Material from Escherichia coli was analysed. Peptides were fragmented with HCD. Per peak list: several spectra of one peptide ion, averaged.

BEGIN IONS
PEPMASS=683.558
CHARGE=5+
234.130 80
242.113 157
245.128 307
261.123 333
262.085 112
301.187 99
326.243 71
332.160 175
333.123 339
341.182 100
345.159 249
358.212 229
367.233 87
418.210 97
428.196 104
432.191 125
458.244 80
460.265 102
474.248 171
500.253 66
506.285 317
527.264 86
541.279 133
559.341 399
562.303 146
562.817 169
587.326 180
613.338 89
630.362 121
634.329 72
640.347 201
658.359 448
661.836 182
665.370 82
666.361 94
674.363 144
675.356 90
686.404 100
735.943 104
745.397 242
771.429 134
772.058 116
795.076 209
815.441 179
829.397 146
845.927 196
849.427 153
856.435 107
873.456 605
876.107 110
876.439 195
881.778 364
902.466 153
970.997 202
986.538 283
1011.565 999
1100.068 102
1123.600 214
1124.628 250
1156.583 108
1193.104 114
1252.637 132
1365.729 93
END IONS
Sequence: ILVTC(+57.02)ALPYANGSIHLGHMLEHIQADVWVR (99%)
Modified residues: carbamidomethylation on C5
Elemental formula: C154H241N43O41S2
Share of listed intensity explained: 57%
Cleavages seen: 19 of 29
Organism: Escherichia coli
Annotated peaks: [(460.265, "y3 +WVR"), (559.341, "y4 +V"), (674.363, "y5 +D"), (745.397, "y6 +A"), (873.456, "y7 +Q"), (986.538, "y8 +I"), (1123.600, "y9 +H"), (562.303, "y9++"), (1252.637, "y10 +E"), (1365.729, "y11 +L"), (845.927, "y14++ +GHM"), (902.466, "y15++ +L"), (970.997, "y16++ +H"), (1156.583, "y20++"), (795.076, "y21+++ +A"), (849.427, "y22+++ +Y"), (881.778, "y23+++ +P"), (326.243, "b3 +ILV"), (587.326, "b5 +TC(+57.02)"), (658.359, "b6 +A"), (856.435, "y7-NH3"), (640.347, "b6-H2O"), (630.362, "a6"), (245.128, "internal-ML"), (261.123, "internal-PY"), (262.085, "internal-TC(+57.02)"), (332.160, "internal-PYA"), (333.123, "internal-TC(+57.02)A"), (345.159, "internal-C(+57.02)AL"), (432.191, "internal-VTC(+57.02)A"), (500.253, "internal-DVWV"), (675.356, "y5 iso1")]